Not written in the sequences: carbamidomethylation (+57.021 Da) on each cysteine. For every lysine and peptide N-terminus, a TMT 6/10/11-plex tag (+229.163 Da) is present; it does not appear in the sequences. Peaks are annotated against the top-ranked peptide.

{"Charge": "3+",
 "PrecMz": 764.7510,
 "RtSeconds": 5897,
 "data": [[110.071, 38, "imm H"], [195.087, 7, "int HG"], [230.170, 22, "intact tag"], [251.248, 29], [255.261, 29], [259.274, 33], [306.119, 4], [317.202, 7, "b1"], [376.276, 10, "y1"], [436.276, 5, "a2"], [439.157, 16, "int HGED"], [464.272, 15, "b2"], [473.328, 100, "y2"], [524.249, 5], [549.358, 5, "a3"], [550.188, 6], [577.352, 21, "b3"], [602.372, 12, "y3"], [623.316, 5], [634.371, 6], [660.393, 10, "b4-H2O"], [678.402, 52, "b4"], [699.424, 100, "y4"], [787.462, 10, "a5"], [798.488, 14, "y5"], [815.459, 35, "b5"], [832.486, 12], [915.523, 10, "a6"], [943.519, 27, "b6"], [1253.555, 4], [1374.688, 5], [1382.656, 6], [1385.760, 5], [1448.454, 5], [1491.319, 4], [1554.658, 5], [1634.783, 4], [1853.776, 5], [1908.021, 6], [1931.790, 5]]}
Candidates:
- SFITHQHGEDLVPEPK | confident
Molecular formula: C98[13C]8H164N24[15N]2O30
Error: -0.2 ppm
Matched intensity: 74%
Bonds covered: 11 of 15
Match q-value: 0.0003
Organism: Mytilus galloprovincialis
Measured neutral mass: 2291.231 Da
Residues whose order the peaks leave open: H7-L11

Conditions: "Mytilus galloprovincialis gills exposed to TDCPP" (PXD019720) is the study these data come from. Derived from Mytilus galloprovincialis. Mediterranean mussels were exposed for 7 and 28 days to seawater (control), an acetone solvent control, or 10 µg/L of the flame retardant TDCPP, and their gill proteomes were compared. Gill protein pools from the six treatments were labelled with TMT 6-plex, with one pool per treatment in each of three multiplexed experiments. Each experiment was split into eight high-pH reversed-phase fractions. The digesting enzyme was trypsin. Recorded on LTQ Orbitrap Elite.